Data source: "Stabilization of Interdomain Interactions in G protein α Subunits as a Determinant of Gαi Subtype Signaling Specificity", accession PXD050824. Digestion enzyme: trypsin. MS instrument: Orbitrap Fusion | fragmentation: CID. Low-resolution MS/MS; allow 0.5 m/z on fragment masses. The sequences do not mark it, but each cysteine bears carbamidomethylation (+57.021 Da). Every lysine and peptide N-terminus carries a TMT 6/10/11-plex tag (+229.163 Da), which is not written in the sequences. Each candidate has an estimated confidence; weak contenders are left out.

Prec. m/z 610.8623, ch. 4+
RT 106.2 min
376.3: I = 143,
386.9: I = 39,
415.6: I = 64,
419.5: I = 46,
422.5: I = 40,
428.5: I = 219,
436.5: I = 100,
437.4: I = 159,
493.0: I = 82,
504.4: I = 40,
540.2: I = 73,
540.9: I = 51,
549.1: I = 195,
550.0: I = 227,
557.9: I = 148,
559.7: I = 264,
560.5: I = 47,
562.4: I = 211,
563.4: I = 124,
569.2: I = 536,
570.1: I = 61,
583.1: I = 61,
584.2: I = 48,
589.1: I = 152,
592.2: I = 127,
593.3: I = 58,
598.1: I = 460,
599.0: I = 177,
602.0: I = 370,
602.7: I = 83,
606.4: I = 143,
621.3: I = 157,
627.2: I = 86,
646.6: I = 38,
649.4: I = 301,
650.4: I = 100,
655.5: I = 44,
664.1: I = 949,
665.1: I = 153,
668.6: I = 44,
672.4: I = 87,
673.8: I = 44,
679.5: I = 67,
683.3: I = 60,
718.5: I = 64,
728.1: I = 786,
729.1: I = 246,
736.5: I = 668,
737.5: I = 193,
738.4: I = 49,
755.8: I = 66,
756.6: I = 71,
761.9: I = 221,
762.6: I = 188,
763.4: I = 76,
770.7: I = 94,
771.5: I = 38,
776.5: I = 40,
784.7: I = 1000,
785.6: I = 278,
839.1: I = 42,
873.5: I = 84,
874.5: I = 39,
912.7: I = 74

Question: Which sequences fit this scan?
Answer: KGQVINLDQLHSSWK
How sure: very high

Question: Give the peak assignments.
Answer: 376.3 = y1, 562.4 = y2, 649.4 = y3, 736.5 = y4, 873.5 = y5, 437.4 = y5++, 557.9 = y7++, 436.5 = b4++, 493.0 = b5++, 550.0 = b6++, 664.1 = b8++, 728.1 = b9++, 784.7 = b10++, 569.2 = b11+++, 718.5 = y4-H2O, 650.4 = y3 iso1, 737.5 = y4 iso1, 874.5 = y5 iso1

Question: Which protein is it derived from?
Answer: Protein FAM91A1 (FAM91A1, Q658Y4), residues 298 to 312.